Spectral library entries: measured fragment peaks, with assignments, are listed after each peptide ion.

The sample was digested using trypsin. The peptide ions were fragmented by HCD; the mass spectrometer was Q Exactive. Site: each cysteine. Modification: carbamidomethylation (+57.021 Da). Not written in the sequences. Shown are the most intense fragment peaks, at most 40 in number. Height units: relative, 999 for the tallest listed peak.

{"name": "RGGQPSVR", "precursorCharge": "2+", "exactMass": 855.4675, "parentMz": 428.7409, "mass": [797.423, 700.374, 682.364, 654.369, 643.355, 583.293, 565.286, 458.271, 420.228, 419.733, 399.212, 398.728, 283.643, 283.145, 278.152, 257.161, 207.112, 203.103, 197.128, 175.119, 158.092, 157.108, 147.112, 129.102, 127.439, 115.087, 112.087, 96.820, 96.814, 86.097, 84.547, 84.081, 74.061, 72.081, 70.066, 60.056], "y": [41, 126, 59, 163, 54, 164, 55, 120, 999, 165, 306, 39, 42, 121, 38, 71, 53, 37, 69, 691, 118, 67, 33, 42, 26, 116, 121, 467, 78, 65, 28, 41, 38, 195, 272, 211], "assignment": ["", "y7", "b7", "a7", "y6", "b6", "b6-H2O", "y4", "prec-NH3^2+", "prec-H2O^2+", "b4", "", "b6-NH3^2+", "b6-H2O^2+", "", "y2-NH3", "", "", "", "y1", "y1-NH3", "y1-H2O", "", "", "", "", "Imm-R-NH3", "", "", "", "", "", "", "Imm-V", "Imm-P", ""]}
How sure: firm

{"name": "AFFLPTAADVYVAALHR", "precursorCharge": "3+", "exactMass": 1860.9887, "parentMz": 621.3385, "mass": [1383.731, 1286.690, 1185.634, 1114.600, 1043.561, 928.537, 829.467, 748.913, 718.335, 692.371, 666.403, 643.845, 593.323, 567.335, 555.275, 496.300, 461.916, 456.207, 438.194, 425.262, 366.180, 341.182, 321.159, 312.179, 301.118, 283.107, 270.145, 252.134, 233.164, 219.112, 201.123, 199.107, 191.118, 181.097, 175.119, 171.112, 167.019, 143.118, 136.076, 129.102], "y": [91, 128, 243, 233, 295, 243, 650, 160, 88, 999, 316, 87, 106, 383, 136, 167, 106, 272, 106, 76, 643, 141, 194, 85, 232, 102, 126, 133, 225, 819, 76, 152, 679, 102, 202, 170, 107, 90, 194, 101], "assignment": ["y13", "y12", "y11", "y10", "y9", "y8", "y7", "y14^2+", "", "y13^2+", "y6", "y12^2+", "y11^2+", "y5", "internal PTAADV", "y4", "", "internal PTAAD", "", "y3", "b3", "internal PTAA", "", "y2", "", "", "internal PTA", "internal PTA-H2O", "", "b2", "", "internal PT", "a2", "internal PT-H2O", "y1", "internal VA", "", "internal VA-CO", "Imm-Y", ""]}
How sure: firm

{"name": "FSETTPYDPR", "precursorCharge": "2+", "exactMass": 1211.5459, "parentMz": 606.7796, "mass": [1067.453, 1065.476, 996.411, 978.451, 881.377, 850.427, 849.410, 793.401, 780.337, 748.362, 745.384, 665.310, 647.314, 548.231, 530.222, 376.150, 353.119, 346.139, 335.110, 324.160, 300.119, 272.171, 235.108, 232.140, 219.113, 217.099, 207.113, 201.124, 199.180, 191.118, 187.144, 185.092, 175.119, 136.076, 129.102, 120.081, 102.055, 101.072, 96.819, 86.097], "y": [38, 35, 119, 65, 35, 36, 112, 38, 38, 96, 85, 40, 263, 39, 52, 65, 54, 76, 44, 35, 43, 999, 101, 39, 60, 73, 122, 36, 39, 110, 57, 40, 81, 59, 58, 425, 56, 44, 64, 143], "assignment": ["", "y9", "", "y8", "", "", "y7", "", "", "y6", "", "", "y5", "b5-H2O", "", "internal PYD", "", "b3-H2O", "", "y5^2+", "", "y2", "b2", "", "", "b2-H2O", "a2", "", "", "", "", "", "y1", "Imm-Y", "", "Imm-F", "Imm-E", "", "", ""]}
How sure: firm

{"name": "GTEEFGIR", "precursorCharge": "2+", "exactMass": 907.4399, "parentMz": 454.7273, "mass": [750.376, 631.358, 630.361, 621.335, 580.289, 537.312, 523.746, 503.238, 492.292, 445.723, 436.154, 402.205, 345.224, 288.202, 270.108, 269.161, 246.650, 241.082, 201.123, 177.102, 175.119, 165.102, 159.076, 143.118, 141.066, 136.076, 131.082, 129.102, 120.081, 113.071, 102.055, 96.818, 86.097, 86.061, 84.081, 84.045, 74.061, 72.082, 70.066, 63.744], "y": [432, 260, 99, 544, 112, 217, 107, 111, 803, 147, 137, 194, 579, 102, 207, 89, 157, 105, 126, 126, 580, 176, 375, 106, 404, 197, 489, 317, 999, 251, 434, 92, 966, 201, 163, 155, 156, 348, 299, 91], "assignment": ["y6", "", "", "y5", "", "", "", "", "y4", "prec-H2O^2+", "", "", "y3", "y2", "b3-H2O", "", "y4^2+", "", "", "", "y1", "", "b2", "", "b2-H2O", "", "a2", "", "Imm-F", "", "Imm-E", "", "Imm-L/I", "", "", "Imm-E-H2O", "Imm-T", "", "", ""]}
How sure: firm

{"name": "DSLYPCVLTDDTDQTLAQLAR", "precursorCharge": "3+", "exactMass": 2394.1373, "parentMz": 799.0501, "mass": [1659.863, 1560.783, 1447.698, 1346.652, 1246.524, 1231.629, 1228.506, 1116.605, 1084.527, 1017.403, 1015.553, 999.543, 958.971, 950.464, 949.967, 900.525, 883.505, 835.361, 801.341, 772.470, 686.316, 671.418, 558.335, 487.299, 479.213, 470.241, 451.217, 359.240, 357.158, 316.150, 298.139, 270.144, 266.150, 258.090, 246.156, 230.095, 203.066, 201.123, 199.180, 175.119], "y": [74, 158, 236, 169, 75, 118, 97, 127, 76, 145, 214, 108, 301, 179, 134, 252, 118, 92, 147, 472, 123, 581, 876, 379, 226, 235, 94, 229, 437, 743, 999, 85, 88, 341, 245, 76, 145, 95, 90, 254], "assignment": ["y15", "y14", "y13", "y12", "", "y11", "", "y10", "", "", "y9", "", "y17^2+", "y17-NH3^2+", "y17-H2O^2+", "y8", "y8-NH3", "b7", "", "y7", "internal PCVLTD", "y6", "y5", "y4", "b4", "internal PCVL", "a4", "y3", "internal PCV", "b3", "b3-H2O", "", "", "internal PC", "y2", "internal PC-CO", "b2", "internal SL", "", "y1"]}
How sure: firm